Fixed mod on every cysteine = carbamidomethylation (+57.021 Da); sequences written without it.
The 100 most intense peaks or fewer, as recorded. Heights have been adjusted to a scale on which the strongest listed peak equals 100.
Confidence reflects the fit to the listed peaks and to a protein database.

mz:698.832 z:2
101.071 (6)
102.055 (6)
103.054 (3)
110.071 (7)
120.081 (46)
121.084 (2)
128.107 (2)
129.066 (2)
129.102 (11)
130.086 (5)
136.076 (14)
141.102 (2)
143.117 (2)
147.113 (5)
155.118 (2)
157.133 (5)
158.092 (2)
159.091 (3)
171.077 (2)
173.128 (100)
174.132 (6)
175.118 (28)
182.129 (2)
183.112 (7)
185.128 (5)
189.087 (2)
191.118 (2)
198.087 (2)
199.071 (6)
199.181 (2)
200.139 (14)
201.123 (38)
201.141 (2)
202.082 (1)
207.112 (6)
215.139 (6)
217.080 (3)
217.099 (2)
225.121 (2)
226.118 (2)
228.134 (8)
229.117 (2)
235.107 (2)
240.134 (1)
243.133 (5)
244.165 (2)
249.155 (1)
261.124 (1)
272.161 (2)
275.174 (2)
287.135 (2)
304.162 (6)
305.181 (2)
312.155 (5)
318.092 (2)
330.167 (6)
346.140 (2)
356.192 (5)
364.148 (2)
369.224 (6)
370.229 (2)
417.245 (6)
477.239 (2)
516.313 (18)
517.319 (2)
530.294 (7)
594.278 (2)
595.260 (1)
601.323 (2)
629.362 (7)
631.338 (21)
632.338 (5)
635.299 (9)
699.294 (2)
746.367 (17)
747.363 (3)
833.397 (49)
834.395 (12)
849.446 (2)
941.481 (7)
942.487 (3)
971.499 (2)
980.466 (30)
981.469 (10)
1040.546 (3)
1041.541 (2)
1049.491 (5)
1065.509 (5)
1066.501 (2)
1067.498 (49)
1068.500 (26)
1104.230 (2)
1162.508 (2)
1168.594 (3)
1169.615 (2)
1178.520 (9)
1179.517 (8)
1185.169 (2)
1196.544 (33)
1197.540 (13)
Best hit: SLESFSDDVIER
Confidence in the match: high
Modifications: none | Elemental formula: C59H93N15O24 | Theoretical neutral mass: 1395.6518 Da | Taxon: Mytilus edulis | Measured neutral mass: 1395.649 Da
Identified fragments: 175.118 [y1]; 304.162 [y2]; 417.245 [y3]; 516.313 [y4]; 631.338 [y5]; 746.367 [y6]; 833.397 [y7]; 980.466 [y8]; 1067.498 [y9]; 1196.544 [y10]; 201.123 [b2]; 330.167 [b3]; 158.092 [y1-NH3]; 287.135 [y2-NH3]; 1049.491 [y9-H2O]; 1178.520 [y10-H2O]; 183.112 [b2-H2O]; 312.155 [b3-H2O]; 173.128 [a2]; 189.087 [internal ES-CO]; 199.071 [internal ES-H2O]; 207.112 [internal SF-CO]; 215.139 [internal LE-CO]; 217.080 [internal ES]; 217.099 [internal SF-H2O]; 225.121 [internal LE-H2O]; 235.107 [internal SF]; 243.133 [internal LE]; 318.092 [internal SDD]; 346.140 [internal ESF-H2O]; 364.148 [internal ESF]; 102.055 [E immonium]; 120.081 [F immonium]; 121.084 [F immonium isotope]; 174.132 [a2 isotope]; 517.319 [y4 isotope]; 632.338 [y5 isotope]; 834.395 [y7 isotope]; 981.469 [y8 isotope]; 1068.500 [y9 isotope]; 1179.517 [y10-H2O isotope]; 1197.540 [y10 isotope]

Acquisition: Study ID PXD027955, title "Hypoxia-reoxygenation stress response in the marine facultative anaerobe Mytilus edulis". The sample was sourced from Mytilus edulis. Recorded for this sample: material: digestive gland mitochondria; extract: phosphoprotein enrichment; treatment: normoxic control. The proteins were cleaved with trypsin. Spectra from Q Exactive.